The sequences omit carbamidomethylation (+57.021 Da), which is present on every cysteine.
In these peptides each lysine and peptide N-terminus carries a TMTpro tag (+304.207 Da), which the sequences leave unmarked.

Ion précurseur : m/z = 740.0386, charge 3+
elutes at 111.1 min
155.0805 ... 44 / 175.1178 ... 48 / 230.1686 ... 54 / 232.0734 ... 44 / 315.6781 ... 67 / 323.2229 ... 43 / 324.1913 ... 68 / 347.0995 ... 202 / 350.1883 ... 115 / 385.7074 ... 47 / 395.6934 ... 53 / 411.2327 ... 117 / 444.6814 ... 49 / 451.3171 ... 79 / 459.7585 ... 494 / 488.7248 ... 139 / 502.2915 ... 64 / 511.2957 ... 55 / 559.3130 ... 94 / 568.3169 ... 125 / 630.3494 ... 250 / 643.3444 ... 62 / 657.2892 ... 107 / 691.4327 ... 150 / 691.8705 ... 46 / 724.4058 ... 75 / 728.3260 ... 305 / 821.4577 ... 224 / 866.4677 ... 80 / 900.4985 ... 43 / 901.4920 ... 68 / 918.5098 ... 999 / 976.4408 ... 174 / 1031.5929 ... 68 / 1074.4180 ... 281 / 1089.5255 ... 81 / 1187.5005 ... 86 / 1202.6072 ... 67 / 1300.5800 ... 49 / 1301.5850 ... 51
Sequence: GS(+79.97)AGACADLLPPGVGPAPAR (95%)
Elemental formula: C86[13C]7H154N25[15N]2O31PS; Precursor error: +0.1 ppm; Matched intensity: 79%; Bond coverage: 11 of 19; Neutral mass: 2217.094 Da
Fragment assignments: 155.0805 -> int(PG), 175.1178 -> y1, 232.0734 -> int(AC), 347.0995 -> int(CAD), 411.2327 -> y9²⁺, 459.7585 -> y10²⁺, 502.2915 -> b3-H3PO4, 511.2957 -> y5, 559.3130 -> b4-H3PO4, 568.3169 -> y6, 630.3494 -> y13²⁺, 657.2892 -> b4, 724.4058 -> y8, 728.3260 -> b5, 821.4577 -> y9, 901.4920 -> y10-NH3, 918.5098 -> y10, 976.4408 -> b8-H3PO4, 1031.5929 -> y11, 1074.4180 -> b8, 1089.5255 -> b9-H3PO4, 1187.5005 -> b9, 1202.6072 -> b10-H3PO4, 1300.5800 -> b10, 1301.5850 -> b10 isotope

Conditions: Phosphoproteomics runs (pSer/pThr/pTyr) of TMT-labelled multiplexed samples, acquired in several TMT batches, each fractionated before LC-MS. Conditions of this sample: fraction: 1. The protease used was trypsin. MS2 fragmentation method: HCD.